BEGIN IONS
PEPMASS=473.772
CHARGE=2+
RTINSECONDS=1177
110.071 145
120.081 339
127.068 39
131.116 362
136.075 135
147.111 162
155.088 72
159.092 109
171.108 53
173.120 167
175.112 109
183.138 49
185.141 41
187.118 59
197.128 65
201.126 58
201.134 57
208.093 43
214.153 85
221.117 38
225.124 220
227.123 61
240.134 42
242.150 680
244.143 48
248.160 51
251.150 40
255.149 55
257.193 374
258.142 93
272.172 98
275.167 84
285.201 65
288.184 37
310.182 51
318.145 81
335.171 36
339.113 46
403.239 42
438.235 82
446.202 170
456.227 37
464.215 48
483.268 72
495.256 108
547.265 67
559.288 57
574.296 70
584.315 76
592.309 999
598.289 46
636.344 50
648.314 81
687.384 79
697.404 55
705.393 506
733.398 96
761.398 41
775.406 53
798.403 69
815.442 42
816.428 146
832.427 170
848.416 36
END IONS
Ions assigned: 592.309 [y5]; 242.150 [b2]; 705.393 [y6]; 225.124 [b2-NH3]; 446.202 [internal PGYQ]; 147.111 [y1]; 816.428 [y7-NH3]; 136.075 [immonium Y]; 495.256 [y4]; 258.142 [y2-NH3]; 214.153 [a2]; 438.235 [y3]; 318.145 [internal PGY]
Candidate: LQLPGYQK [99%]
Elemental formula: C44H71N11O12; Theoretical neutral mass: 945.5284 Da; Intensity explained: 45%; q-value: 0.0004; Order not fixed by the main ion series: L1-Q2, Y6-Q7

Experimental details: Protease: trypsin.